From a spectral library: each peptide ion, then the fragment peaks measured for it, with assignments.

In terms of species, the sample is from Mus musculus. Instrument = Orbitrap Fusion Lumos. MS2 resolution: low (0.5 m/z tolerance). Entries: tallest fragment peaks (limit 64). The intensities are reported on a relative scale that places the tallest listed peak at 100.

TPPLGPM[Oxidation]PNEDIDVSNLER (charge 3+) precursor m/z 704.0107
120.26 24
129.06 39
130.09 23
136.12 33
157.05 24 y1-H2O
159.10 30
169.04 23
171.14 39 a2
173.09 45
175.03 56 y1
185.10 21
187.19 39
199.02 28 b2
201.20 36
212.10 33
226.13 27
227.13 23
229.10 19
244.15 34
296.13 20 b3
301.90 19
323.15 27
324.16 22
330.18 20
342.24 24
381.29 19
418.30 25
438.28 23
439.09 18
448.18 19 b5-H2O
456.16 43
466.17 29 b5
521.35 20
542.44 19
557.53 21
559.03 25
564.79 23
566.58 32
570.16 20
583.29 26 b11^2+
593.69 30
602.29 19
609.41 21
618.35 100 y5
619.32 41 y5 13C
623.60 19
652.58 18 y11^2+
710.25 43 b7
713.42 22
717.38 66 y6
718.40 28 y6 13C
743.31 24
744.45 22
749.42 26
762.30 19
814.37 23
827.78 20
832.48 67 y7
833.47 50
834.37 30
913.03 21
945.38 28 y8
1002.54 19
1060.53 23 y9
Assignment confidence: 99%